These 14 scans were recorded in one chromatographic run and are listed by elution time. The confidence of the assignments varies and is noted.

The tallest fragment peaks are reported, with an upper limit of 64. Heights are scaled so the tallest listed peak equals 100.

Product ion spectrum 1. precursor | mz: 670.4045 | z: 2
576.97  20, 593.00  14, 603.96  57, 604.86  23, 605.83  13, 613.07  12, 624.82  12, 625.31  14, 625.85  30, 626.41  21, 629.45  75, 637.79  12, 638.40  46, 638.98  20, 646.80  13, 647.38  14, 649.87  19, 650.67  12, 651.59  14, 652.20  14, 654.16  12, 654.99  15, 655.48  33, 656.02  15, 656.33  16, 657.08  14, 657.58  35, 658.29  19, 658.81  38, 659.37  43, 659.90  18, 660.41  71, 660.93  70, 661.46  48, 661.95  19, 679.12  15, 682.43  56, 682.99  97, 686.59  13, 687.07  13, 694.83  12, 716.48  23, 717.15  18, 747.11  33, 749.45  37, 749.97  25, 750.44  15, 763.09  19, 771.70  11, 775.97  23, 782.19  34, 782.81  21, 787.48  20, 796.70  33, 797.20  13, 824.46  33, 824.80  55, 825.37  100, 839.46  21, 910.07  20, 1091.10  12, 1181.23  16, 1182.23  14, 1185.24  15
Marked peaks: none made
Sequences that fit: no reliable match

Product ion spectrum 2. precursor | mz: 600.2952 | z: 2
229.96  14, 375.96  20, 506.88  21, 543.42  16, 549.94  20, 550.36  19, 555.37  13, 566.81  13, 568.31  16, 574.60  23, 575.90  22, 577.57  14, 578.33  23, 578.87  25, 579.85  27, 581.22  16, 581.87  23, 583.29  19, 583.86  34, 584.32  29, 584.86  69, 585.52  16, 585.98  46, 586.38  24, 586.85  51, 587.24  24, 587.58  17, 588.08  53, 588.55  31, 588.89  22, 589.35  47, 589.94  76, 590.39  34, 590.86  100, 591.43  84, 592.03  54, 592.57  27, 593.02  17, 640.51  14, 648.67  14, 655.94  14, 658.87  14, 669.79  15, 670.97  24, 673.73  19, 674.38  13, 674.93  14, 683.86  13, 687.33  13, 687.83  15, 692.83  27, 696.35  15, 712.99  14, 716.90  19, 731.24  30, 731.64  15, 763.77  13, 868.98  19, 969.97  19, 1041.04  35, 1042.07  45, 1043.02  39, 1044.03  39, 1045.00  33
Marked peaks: none made
Sequences that fit: no confident match

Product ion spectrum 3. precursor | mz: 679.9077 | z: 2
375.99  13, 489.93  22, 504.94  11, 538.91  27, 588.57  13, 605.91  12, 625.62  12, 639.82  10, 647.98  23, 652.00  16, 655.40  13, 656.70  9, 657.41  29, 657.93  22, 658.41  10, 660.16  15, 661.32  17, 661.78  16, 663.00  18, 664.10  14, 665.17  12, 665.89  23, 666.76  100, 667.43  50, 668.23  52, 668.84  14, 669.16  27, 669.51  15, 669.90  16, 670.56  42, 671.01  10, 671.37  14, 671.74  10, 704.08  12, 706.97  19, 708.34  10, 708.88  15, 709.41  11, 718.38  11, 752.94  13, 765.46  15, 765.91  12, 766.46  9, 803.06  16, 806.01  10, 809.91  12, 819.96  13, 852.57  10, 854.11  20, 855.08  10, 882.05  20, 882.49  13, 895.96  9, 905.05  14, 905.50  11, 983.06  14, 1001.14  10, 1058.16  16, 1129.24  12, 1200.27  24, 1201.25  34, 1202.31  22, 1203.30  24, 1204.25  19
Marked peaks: 375.99 = y1+, 504.94 = b3+, 538.91 = y2+, 605.91 = b4+, 652.00 = y3+, 670.56 = p-H2O++, 706.97 = b5+, 854.11 = y5+, 855.08 = y5+ M+1, 983.06 = b7+, 1001.14 = y6+, 1058.16 = y7+
Sequences that fit:
* (+229.16)-AGFTTIYK(+229.16) | 0.70

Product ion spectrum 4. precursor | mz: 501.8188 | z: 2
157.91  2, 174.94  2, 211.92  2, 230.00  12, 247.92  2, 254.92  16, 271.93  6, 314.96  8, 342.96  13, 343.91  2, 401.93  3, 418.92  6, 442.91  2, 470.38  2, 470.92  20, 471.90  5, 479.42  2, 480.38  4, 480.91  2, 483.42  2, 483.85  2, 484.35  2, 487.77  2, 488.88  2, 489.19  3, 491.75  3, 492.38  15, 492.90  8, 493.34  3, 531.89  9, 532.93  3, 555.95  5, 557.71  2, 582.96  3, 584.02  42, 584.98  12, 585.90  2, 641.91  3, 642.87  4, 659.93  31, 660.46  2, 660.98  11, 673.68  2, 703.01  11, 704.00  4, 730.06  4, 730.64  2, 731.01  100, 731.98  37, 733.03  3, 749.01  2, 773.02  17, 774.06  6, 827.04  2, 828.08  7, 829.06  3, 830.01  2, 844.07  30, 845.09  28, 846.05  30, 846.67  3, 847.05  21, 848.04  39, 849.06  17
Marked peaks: none made
Sequences that fit: unknown

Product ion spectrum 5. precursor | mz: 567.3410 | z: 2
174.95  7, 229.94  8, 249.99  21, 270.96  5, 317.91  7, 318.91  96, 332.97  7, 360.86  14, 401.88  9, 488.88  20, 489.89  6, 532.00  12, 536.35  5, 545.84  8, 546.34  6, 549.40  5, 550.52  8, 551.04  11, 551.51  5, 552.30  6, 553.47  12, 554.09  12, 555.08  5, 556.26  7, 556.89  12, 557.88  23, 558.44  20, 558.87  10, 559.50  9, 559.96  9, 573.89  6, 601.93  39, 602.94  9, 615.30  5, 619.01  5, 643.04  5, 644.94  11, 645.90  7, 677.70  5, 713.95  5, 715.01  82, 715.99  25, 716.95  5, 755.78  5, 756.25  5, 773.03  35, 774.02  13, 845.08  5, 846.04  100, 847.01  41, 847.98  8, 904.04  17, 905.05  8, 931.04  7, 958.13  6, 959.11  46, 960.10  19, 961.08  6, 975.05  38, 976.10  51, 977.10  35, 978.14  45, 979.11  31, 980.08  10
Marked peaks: 332.97 = a1+, 360.86 = b1+, 401.88 = y3-NH3+, 488.88 = b2+, 489.89 = b2+ M+1, 532.00 = y4+, 557.88 = p-H2O++, 573.89 = a3+, 601.93 = b3+, 602.94 = b3+ M+1, 644.94 = y5+, 715.01 = b4+, 715.99 = b4+ M+1, 773.03 = y6+, 774.02 = y6+ M+1, 846.04 = b5+, 847.01 = b5+ M+1, 959.11 = b6+, 960.10 = b6+ M+1
Sequences that fit:
* (+229.16)-MQILMIR | 0.95
Matched intensity: 46%; Source protein: Vascular endothelial growth factor B (VEGFB, P49765); Position in protein: 99-105

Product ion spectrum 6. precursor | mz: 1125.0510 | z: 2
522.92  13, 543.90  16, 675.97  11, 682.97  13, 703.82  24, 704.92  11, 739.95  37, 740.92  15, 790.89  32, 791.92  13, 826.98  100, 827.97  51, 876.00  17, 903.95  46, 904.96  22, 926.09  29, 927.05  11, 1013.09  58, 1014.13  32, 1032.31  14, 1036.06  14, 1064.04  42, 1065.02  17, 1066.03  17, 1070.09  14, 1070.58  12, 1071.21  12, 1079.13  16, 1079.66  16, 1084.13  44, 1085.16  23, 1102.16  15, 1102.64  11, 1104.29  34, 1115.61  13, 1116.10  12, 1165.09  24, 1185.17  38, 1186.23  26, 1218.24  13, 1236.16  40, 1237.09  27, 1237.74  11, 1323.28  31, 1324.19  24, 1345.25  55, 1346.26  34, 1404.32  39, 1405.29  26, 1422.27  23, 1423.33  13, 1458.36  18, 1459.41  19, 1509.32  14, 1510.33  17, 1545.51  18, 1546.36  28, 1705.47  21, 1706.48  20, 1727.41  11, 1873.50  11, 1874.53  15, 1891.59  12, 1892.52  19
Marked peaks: 522.92 = y2+, 543.90 = b3+, 675.97 = a4+, 682.97 = y3+, 739.95 = y4+, 740.92 = y4+ M+1, 790.89 = b5+, 791.92 = b5+ M+1, 826.98 = y5+, 827.97 = y5+ M+1, 876.00 = a6+, 926.09 = y6+, 927.05 = y6+ M+1, 1013.09 = y7+, 1014.13 = y7+ M+1, 1036.06 = a7+, 1064.04 = b7+, 1065.02 = b7+ M+1, 1084.13 = y8+, 1085.16 = y8+ M+1, 1115.61 = p-H2O++, 1165.09 = b8+, 1185.17 = y9+, 1186.23 = y9+ M+1, 1218.24 = b9-H2O+, 1236.16 = b9+, 1237.09 = b9+ M+1, 1323.28 = b10+, 1324.19 = b10+ M+1, 1345.25 = y10+, 1346.26 = y10+ M+1, 1404.32 = b11-H2O+, 1405.29 = b11-H2O+ M+1, 1422.27 = b11+, 1423.33 = b11+ M+1, 1458.36 = y11+, 1459.41 = y11+ M+1, 1509.32 = b12+, 1705.47 = y13+, 1706.48 = y13+ M+1, 1873.50 = b15+ or y14-H2O+, 1891.59 = y14+
Sequences that fit:
* (+229.16)-GAWC(+57.02)SLC(+57.02)TASVSGC(+57.02)FK(+229.16) | 0.99
Matched intensity: 74%

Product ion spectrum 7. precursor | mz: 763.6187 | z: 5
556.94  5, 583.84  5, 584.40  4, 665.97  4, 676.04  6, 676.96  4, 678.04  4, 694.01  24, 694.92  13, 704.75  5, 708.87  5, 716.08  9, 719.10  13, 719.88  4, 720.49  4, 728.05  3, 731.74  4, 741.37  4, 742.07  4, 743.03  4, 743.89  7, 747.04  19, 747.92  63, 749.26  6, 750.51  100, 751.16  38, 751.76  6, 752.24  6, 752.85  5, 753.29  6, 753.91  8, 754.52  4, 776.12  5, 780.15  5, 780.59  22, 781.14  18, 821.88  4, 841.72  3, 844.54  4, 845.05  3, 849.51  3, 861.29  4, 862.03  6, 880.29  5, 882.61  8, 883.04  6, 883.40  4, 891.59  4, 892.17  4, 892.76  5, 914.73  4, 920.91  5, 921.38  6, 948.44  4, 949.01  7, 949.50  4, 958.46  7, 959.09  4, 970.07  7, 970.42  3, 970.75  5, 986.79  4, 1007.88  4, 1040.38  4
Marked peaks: none made
Sequences that fit: none found

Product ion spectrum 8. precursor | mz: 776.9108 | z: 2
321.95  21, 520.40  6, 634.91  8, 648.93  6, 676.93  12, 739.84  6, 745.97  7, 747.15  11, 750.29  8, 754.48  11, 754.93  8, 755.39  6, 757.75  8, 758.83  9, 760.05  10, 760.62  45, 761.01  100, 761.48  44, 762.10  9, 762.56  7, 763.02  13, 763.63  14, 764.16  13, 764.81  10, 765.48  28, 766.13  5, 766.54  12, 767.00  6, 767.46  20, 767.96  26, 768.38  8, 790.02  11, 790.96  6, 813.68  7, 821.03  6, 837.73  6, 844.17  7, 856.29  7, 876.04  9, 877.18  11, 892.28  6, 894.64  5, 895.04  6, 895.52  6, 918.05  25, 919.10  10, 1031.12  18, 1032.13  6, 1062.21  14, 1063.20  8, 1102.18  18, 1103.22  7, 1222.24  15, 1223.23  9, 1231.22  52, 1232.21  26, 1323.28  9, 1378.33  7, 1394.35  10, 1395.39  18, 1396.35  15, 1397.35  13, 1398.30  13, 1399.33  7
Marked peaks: 321.95 = y2+, 634.91 = y5+, 648.93 = a3+, 676.93 = b3+, 745.97 = y6-NH3+, 763.02 = y6+, 767.46 = p-H2O++, 790.02 = b4+, 790.96 = b4+ M+1, 876.04 = y7+, 918.05 = b5+, 919.10 = b5+ M+1, 1031.12 = b6+, 1032.13 = b6+ M+1, 1062.21 = y8+, 1063.20 = y8+ M+1, 1102.18 = b7+, 1103.22 = b7+ M+1, 1222.24 = y9+, 1223.23 = y9+ M+1, 1231.22 = b8+, 1232.21 = b8+ M+1, 1378.33 = b9+
Sequences that fit:
* (+229.16)-TC(+57.02)WLQLAEFR | 0.99
Matched intensity: 37%

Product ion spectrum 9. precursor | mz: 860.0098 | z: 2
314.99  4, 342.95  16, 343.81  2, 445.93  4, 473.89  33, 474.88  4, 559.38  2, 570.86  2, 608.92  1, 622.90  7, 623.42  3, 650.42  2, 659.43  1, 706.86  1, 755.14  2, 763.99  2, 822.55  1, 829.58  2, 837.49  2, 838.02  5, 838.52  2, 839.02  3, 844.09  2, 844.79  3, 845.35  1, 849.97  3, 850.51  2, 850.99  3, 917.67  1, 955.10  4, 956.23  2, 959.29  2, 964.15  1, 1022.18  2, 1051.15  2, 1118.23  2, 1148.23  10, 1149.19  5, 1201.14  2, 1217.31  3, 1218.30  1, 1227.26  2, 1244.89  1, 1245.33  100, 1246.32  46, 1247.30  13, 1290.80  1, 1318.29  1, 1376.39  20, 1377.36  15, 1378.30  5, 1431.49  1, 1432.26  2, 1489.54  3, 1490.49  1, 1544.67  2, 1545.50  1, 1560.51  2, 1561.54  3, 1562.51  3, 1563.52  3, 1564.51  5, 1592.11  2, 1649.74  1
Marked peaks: 314.99 = a1+, 342.95 = b1+, 445.93 = a2+, 473.89 = b2+, 474.88 = b2+ M+1, 755.14 = b5+, 838.02 = b6-H2O+, 955.10 = b7+, 956.23 = b7+ M+1, 1118.23 = b8+, 1148.23 = y10+, 1149.19 = y10+ M+1, 1217.31 = b9+, 1218.30 = b9+ M+1, 1227.26 = y11-H2O+, 1245.33 = y11+, 1246.32 = y11+ M+1, 1376.39 = y12+, 1377.36 = y12+ M+1, 1431.49 = b11+, 1544.67 = b12+, 1545.50 = b12+ M+1
Sequences that fit:
* (+229.16)-LMPPSTVYVTILR | 0.95
Matched intensity: 73%; Source protein: Galactose-3-O-sulfotransferase 3 (GAL3ST3, Q96A11); Position in protein: 140-152

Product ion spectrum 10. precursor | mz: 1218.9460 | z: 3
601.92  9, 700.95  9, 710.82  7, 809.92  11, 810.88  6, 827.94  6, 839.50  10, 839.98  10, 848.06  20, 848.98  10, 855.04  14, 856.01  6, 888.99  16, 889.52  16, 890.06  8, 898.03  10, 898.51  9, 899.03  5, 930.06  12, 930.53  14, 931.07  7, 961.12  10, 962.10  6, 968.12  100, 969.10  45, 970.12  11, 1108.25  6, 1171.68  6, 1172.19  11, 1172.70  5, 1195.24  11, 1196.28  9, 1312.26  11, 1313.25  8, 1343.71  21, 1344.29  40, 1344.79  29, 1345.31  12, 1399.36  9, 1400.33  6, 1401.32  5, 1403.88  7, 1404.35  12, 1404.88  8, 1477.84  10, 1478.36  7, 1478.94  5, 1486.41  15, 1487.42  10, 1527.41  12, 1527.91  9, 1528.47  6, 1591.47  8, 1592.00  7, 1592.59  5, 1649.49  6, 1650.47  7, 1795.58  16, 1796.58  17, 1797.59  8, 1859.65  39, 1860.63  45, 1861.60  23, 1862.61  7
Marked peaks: 601.92 = y5+, 700.95 = y6+, 848.06 = y7+, 848.98 = y7+ M+1, 855.04 = b6+, 856.01 = b6+ M+1, 898.03 = b15++, 930.53 = y16++, 961.12 = y8+, 962.10 = y8+ M+1, 968.12 = b7+, 969.10 = b7+ M+1, 1108.25 = y9+, 1172.19 = y21++, 1195.24 = y10+, 1196.28 = y10+ M+1, 1312.26 = b10+, 1313.25 = b10+ M+1, 1344.29 = y24++, 1399.36 = y12+, 1404.35 = b24++, 1486.41 = y13+, 1487.42 = y13+ M+1, 1527.41 = b26++, 1527.91 = y28-H2O++, 1591.47 = b27++, 1592.00 = y29-H2O++, 1649.49 = y14+, 1650.47 = y14+ M+1, 1795.58 = b15+, 1796.58 = b15+ M+1, 1859.65 = y16+, 1860.63 = y16+ M+1
Sequences that fit:
* (+229.16)-HSQTTAIPSC(+57.02)PEGTVPLYSGFSFLFVQGNQR | 0.99
Matched intensity: 65%; Source protein: Collagen alpha-3(IV) chain (COL4A3, Q01955); Position in protein: 1451-1481

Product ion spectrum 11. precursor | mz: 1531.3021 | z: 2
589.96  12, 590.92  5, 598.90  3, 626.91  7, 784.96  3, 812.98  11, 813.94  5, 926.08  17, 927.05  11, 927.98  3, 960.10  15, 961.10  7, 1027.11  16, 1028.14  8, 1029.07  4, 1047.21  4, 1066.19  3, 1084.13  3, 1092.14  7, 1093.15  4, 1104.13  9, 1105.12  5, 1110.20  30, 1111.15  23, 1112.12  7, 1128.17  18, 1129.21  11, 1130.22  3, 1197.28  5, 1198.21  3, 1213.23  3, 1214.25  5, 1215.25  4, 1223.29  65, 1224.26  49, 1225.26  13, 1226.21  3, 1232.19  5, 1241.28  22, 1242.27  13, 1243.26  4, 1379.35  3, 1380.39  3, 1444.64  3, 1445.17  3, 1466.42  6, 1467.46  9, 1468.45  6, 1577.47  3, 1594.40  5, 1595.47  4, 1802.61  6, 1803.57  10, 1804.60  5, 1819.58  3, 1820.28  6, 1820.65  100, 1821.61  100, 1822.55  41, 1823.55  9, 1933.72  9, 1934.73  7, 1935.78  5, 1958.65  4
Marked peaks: 589.96 = y3+, 590.92 = y3+ M+1, 598.90 = a3+, 626.91 = b3+, 784.96 = a4+, 812.98 = b4+, 813.94 = b4+ M+1, 926.08 = b5+, 927.05 = b5+ M+1, 960.10 = y7+, 961.10 = y7+ M+1, 1027.11 = b6+, 1028.14 = b6+ M+1, 1047.21 = y8+, 1104.13 = y9+, 1105.12 = y9+ M+1, 1110.20 = b7-H2O+, 1111.15 = b7-H2O+ M+1, 1128.17 = b7+, 1129.21 = b7+ M+1, 1213.23 = a8+, 1214.25 = y10-H2O+, 1223.29 = b8-H2O+, 1224.26 = b8-H2O+ M+1, 1232.19 = y10+, 1241.28 = b8+, 1242.27 = b8+ M+1, 1379.35 = y11+, 1466.42 = y12+, 1467.46 = b10+, 1468.45 = b10+ M+1, 1594.40 = y13+, 1802.61 = y15-H2O+, 1803.57 = y15-NH3+, 1804.60 = y15-NH3+ M+1, 1820.65 = y15+, 1821.61 = y15+ M+1, 1933.72 = y16+, 1934.73 = y16+ M+1
Sequences that fit:
* (+229.16)-YSFWLTTIPEQSFQGSPSADTLK(+229.16) | 0.99
Matched intensity: 81%; Source protein: Collagen alpha-2(IV) chain (COL4A2, P08572); Position in protein: 1672-1694

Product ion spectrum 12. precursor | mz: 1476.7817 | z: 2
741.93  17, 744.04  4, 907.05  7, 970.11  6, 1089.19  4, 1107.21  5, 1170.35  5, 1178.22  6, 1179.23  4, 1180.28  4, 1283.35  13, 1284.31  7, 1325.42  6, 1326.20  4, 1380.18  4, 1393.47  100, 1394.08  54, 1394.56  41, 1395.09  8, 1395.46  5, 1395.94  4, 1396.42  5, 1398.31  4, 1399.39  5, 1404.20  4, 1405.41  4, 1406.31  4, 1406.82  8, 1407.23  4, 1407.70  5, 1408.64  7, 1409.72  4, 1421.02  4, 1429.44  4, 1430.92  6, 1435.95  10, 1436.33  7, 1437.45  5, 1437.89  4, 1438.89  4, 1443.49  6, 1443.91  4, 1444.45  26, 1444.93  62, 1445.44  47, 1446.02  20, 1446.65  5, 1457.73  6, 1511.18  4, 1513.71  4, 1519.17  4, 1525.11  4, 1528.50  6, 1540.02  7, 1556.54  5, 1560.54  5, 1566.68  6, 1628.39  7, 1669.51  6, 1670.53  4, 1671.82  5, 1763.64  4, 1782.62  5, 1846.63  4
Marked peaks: 741.93 = y7+, 744.04 = b5+, 907.05 = b6+, 970.11 = y9+, 1089.19 = b8-H2O+, 1107.21 = b8+, 1170.35 = y11+, 1178.22 = b9+, 1179.23 = b9+ M+1, 1283.35 = y12+, 1284.31 = y12+ M+1, 1325.42 = b10+, 1398.31 = y13+, 1399.39 = y13+ M+1, 1556.54 = y15+, 1669.51 = b14+, 1670.53 = b14+ M+1, 1782.62 = b15+
Sequences that fit:
* (+229.16)-VAGTWYSLAM(+15.99)AASDISLLDAQSAPLR | 0.90
Matched intensity: 17%; Source protein: Beta-lactoglobulin (LGB, P02754); Position in protein: 31-56

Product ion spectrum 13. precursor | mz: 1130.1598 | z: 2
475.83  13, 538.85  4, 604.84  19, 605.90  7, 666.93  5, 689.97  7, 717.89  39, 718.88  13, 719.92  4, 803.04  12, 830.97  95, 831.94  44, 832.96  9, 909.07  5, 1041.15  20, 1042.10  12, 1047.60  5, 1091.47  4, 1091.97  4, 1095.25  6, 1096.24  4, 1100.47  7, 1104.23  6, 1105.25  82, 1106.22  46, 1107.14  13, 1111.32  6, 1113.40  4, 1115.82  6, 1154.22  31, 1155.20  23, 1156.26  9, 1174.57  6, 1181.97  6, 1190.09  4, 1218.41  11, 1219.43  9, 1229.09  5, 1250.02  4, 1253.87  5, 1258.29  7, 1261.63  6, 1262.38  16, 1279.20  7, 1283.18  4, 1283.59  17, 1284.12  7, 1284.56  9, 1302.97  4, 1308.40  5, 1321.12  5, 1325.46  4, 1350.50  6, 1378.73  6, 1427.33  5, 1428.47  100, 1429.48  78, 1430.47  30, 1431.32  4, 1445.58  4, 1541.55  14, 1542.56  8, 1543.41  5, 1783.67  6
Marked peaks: 475.83 = b2+, 538.85 = y2+, 604.84 = b3+, 605.90 = b3+ M+1, 666.93 = y3+, 689.97 = a4+, 717.89 = b4+, 718.88 = b4+ M+1, 803.04 = a5+, 830.97 = b5+, 831.94 = b5+ M+1, 909.07 = y5+, 1041.15 = b7+, 1042.10 = b7+ M+1, 1105.25 = y7+, 1106.22 = y7+ M+1, 1154.22 = b8+, 1155.20 = b8+ M+1, 1218.41 = y8+, 1219.43 = y8+ M+1, 1350.50 = b10+, 1428.47 = y10+, 1429.48 = y10+ M+1, 1445.58 = b11-H2O+, 1541.55 = y11+, 1542.56 = y11+ M+1, 1783.67 = y13+
Sequences that fit:
* (+229.16)-MDELLPLIPVLEQYK(+229.16) | 0.95
Matched intensity: 73%; Source protein: Noelin-3 (OLFM3, Q96PB7); Position in protein: 150-164

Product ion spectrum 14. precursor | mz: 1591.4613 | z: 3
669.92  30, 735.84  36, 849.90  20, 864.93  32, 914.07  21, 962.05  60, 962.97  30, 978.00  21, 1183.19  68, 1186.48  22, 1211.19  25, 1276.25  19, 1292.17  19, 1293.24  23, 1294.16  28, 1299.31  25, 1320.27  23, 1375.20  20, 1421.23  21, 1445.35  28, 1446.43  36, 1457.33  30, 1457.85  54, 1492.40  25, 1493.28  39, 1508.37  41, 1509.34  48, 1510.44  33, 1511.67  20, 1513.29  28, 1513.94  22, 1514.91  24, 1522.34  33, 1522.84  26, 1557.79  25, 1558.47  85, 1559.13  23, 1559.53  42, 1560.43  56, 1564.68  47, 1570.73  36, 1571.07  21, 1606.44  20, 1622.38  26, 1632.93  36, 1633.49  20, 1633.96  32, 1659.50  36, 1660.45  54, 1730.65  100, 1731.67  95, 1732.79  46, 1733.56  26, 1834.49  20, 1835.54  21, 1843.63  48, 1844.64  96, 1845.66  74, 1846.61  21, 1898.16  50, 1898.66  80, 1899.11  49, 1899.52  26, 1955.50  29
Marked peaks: 864.93 = y7+, 978.00 = y8+, 1183.19 = b8+, 1292.17 = y11+, 1421.23 = y12+, 1445.35 = b10+, 1508.37 = y13+, 1558.47 = b11+, 1632.93 = b26++, 1659.50 = b12+, 1730.65 = b13+, 1731.67 = b13+ M+1, 1843.63 = b14+, 1898.16 = b31++
Sequences that fit:
* (+229.16)-LDNLQQEIDFLTALYQAELSQMQTQISETNVILSM(+15.99)DNNR | 0.85
* (+229.16)-LDNLQQEIDFLTALYQAELSQM(+15.99)QTQISETNVILSMDNNR | 0.05
The site of the modification is ambiguous.
Matched intensity: 29%; Source protein: Keratin, type II cytoskeletal 1 (KRT1, P04264); Position in protein: 305-343

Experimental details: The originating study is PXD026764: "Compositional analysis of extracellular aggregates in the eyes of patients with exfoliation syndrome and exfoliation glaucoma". Sample: Homo sapiens. Lens capsule and aqueous humor from cataract surgery patients with exfoliation syndrome or exfoliation glaucoma were compared with cataract controls using TMT proteomics. The aim was to define the composition of exfoliation material and find biomarkers. Recorded for this sample: material: lens capsule; fraction: 35% acetonitrile elution step. The digest was prepared with trypsin. The instrument was Orbitrap Fusion, and the fragmentation method was CID. MS2 resolution: low (0.5 m/z tolerance).